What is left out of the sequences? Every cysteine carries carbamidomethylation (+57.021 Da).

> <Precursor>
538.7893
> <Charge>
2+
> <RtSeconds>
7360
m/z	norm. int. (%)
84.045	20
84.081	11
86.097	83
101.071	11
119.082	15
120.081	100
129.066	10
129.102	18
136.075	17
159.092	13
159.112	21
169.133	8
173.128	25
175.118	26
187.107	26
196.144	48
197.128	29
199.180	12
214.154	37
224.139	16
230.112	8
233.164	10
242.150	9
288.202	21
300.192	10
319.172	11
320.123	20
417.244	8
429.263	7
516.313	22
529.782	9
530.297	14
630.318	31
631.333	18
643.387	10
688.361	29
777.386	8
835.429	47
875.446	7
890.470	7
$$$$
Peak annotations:
ion	m/z
y1 +R	175.12
y3 +GS	319.17
y6 +PVD	630.32
y7 +F	777.39
y8 +L	890.47
b2 +SV	187.11
b3 +L	300.19
a2	159.11
precursor-H2O²⁺	529.78
PV-CO internal	169.13
PV internal	197.13
imm(L/I)	86.10
imm(F)	120.08
Candidate sequences: {"SVLFPVDGSR": "99%"}
Mods: none; Share of listed intensity explained: 43%; Cleavages seen: 5 of 9; Measured neutral mass: 1075.564 Da

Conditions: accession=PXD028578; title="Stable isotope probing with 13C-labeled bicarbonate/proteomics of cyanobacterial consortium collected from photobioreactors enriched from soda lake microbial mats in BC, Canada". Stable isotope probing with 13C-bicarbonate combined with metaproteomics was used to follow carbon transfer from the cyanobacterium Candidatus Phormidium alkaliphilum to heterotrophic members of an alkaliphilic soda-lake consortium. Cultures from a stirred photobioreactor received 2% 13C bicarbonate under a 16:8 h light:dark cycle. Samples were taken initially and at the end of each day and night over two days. Experimental condition: organism: cyanobacterial consortium (Candidatus Phormidium alkaliphilum with heterotrophic bacteria); material: cell pellet; treatment: 13C-bicarbonate (2% 13C); setting: stirred photobioreactor, 16:8 h light:dark. Cleavage enzyme: trypsin. MS2 spectra: HCD, acquired on Q Exactive.